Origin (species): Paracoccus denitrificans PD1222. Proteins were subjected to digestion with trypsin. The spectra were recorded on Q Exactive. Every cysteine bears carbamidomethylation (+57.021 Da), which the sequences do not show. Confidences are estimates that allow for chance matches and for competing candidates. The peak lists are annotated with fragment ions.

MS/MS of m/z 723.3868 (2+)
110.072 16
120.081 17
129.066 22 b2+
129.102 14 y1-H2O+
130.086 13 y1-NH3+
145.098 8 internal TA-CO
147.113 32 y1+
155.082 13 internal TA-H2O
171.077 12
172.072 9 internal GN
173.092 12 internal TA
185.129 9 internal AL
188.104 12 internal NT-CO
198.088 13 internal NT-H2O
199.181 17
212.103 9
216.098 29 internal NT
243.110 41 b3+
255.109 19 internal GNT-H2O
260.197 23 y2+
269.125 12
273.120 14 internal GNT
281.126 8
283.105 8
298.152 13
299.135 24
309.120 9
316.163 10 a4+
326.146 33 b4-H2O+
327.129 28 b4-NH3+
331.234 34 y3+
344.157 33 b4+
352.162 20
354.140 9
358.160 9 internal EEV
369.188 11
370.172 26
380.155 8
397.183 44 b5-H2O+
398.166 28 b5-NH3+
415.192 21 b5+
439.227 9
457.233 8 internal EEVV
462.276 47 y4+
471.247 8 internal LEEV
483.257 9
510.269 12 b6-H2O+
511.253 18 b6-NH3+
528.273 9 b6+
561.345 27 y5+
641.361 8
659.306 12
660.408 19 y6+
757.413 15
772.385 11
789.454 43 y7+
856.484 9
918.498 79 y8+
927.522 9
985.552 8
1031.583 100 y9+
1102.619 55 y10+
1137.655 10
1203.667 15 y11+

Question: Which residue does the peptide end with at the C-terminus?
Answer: Lysine, K.

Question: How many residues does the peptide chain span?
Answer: Residue count: 14.

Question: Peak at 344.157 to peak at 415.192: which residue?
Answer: Here the gap is 71.035, a match for alanine (A) with its residue mass of 71.037.

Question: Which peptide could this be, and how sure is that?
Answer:
- AGNTALEEVVMALK: 0.99

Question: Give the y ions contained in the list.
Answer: y1, y2, y3, y4, y5, y6, y7, y8, y9, y10 and y11.

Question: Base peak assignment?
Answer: mz=1031.583; ion=y9+; description=the last 9 residues (LEEVVMALK), charge 1+

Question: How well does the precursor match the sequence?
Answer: Calculated m/z: 723.3871; error: -0.4 ppm.

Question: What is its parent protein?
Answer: 2-isopropylmalate synthase (leuA, A1B9A2), residues 237 to 250.